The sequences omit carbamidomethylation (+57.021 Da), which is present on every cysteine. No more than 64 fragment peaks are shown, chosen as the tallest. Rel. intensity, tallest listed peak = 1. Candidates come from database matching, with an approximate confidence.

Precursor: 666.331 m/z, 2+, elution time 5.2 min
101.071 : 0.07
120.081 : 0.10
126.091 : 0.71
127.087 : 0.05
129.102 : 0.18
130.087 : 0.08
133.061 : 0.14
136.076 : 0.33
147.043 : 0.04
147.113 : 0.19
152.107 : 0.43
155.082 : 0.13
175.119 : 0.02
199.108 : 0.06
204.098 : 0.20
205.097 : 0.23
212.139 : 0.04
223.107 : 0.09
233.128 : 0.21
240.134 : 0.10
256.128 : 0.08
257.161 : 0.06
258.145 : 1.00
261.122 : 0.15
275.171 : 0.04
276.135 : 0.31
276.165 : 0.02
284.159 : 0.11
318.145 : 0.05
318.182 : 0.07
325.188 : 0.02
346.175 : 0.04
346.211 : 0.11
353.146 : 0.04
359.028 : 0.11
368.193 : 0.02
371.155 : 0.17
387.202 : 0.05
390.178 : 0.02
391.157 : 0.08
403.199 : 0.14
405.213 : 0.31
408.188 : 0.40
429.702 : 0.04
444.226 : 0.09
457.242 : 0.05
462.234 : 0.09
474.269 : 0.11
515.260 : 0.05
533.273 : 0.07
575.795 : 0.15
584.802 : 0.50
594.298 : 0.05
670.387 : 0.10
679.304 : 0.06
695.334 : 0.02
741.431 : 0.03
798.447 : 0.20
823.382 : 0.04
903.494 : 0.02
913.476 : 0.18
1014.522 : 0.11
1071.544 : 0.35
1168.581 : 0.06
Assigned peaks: {"y1 +K": 147.11, "y2 +Q": 275.17, "y3 +A": 346.21, "y4 +Q": 474.27, "y5 +K(cr)": 670.39, "y6 +A": 741.43, "y7 +G": 798.45, "y8 +D": 913.48, "y8++": 457.24, "y9 +T": 1014.52, "y10 +G": 1071.54, "y11 +P": 1168.58, "y11++": 584.80, "b2 +YP": 261.12, "b3 +G": 318.15, "b8++": 429.70, "y1-H2O": 129.10, "y1-NH3": 130.09, "y2-H2O": 257.16, "y2-NH3": 258.15, "y11-H2O++": 575.80, "a2": 233.13, "int PG-CO": 127.09, "int PG": 155.08, "int PGT": 256.13, "int K(cr)Q": 325.19, "int PGTD": 371.16, "imm Q": 101.07, "imm Y": 136.08}
Peptide candidates: {"YPGTDGAK(cr)QAQK": "very high"}
PTMs: crotonylation on K8; Calculated mass: 1330.6517 Da; Matched intensity: 52%; Backbone bonds with an ion: 11 of 11; Taxon: Escherichia coli; Neutral mass: 1330.647 Da

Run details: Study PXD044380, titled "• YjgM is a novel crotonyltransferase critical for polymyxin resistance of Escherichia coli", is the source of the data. Organism of origin: Escherichia coli. Experimental condition: material: whole-cell protein; genotype: wild type; extract: crotonyl-lysine peptide enrichment. Enzymatic digestion was performed using trypsin. Run on Q Exactive, fragmented with HCD.